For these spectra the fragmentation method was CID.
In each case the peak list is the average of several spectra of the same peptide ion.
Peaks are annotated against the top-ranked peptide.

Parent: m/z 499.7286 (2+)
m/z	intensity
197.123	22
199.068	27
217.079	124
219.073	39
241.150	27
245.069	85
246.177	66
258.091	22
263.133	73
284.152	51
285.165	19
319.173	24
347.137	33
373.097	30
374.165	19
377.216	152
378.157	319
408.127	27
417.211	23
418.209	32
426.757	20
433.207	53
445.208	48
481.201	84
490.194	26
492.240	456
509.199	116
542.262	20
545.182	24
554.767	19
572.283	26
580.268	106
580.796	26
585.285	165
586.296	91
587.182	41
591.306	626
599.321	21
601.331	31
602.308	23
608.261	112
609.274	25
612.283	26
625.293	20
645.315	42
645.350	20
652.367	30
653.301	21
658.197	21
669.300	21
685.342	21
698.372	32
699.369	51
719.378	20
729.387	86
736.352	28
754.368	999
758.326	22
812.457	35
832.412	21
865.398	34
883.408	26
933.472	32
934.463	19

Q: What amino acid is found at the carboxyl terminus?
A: Lysine, i.e. K.

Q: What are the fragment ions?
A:
m/z 246.18: y2
m/z 377.22: y3
m/z 492.24: y4
m/z 591.31: y5
m/z 754.37: y6
m/z 883.41: y7
m/z 736.35: y6-H2O
m/z 865.40: y7-H2O
m/z 433.21: y7-H2O(2+)
m/z 217.08: a2
m/z 263.13: int. YV
m/z 378.16: int. YVD
m/z 445.21: int. VDMV
m/z 509.20: int. YVDM

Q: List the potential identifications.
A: DEYVDMVK
ID confidence: high
Alternatives: none close

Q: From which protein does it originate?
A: Chaperonin CPN60-2, mitochondrial (CPN60II, Q43298), residues 517 to 524.

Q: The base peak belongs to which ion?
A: The peak at m/z 754.368 is y6: the last 6 residues (YVDMVK), charge 1+.

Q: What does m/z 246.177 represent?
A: m/z 246.177 is identified as y2, representing the last 2 residues (VK), charge 1+.